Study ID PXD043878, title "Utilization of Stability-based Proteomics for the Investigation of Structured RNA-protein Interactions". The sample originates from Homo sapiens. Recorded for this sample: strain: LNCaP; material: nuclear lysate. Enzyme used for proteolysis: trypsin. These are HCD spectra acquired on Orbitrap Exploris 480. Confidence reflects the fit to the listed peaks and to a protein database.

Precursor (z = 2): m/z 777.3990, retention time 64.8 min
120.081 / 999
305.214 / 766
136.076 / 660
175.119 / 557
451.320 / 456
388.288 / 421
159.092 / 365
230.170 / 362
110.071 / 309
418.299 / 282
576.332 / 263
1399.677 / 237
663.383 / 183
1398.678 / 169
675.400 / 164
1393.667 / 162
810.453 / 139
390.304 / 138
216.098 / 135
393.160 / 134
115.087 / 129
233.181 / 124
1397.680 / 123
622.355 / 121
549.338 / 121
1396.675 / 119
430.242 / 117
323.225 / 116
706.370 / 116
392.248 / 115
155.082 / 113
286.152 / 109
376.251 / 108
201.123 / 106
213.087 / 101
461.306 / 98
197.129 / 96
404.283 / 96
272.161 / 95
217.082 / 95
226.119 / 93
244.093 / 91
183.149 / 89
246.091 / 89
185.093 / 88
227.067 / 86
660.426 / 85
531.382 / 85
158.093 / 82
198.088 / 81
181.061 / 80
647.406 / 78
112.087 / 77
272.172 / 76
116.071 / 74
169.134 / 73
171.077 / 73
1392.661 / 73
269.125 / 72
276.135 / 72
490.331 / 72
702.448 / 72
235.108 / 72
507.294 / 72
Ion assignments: 175.119: y1+ +R, 418.299: b1+ +(tmtpro)-L, 549.338: b2+ +M, 663.383: b3+ +N, 810.453: b4+ +F, 158.093: y1-NH3+, 286.152: y2-NH3+, 390.304: a1+, 393.160: int(MNF), 112.087: R-NH3 immonium, 120.081: F immonium, 136.076: Y immonium, 305.214: intact tag
Ranked matches:
  (tmtpro)-LMNFMYFQR 99%
Modifications: a TMTpro tag on the N-terminus
Error: -1.3 ppm
Matched intensity: 39%
Cleavages seen: 5 of 8
Species: Homo sapiens
Measured neutral mass: 1552.783 Da
Residues the ladder does not order: M5-Q8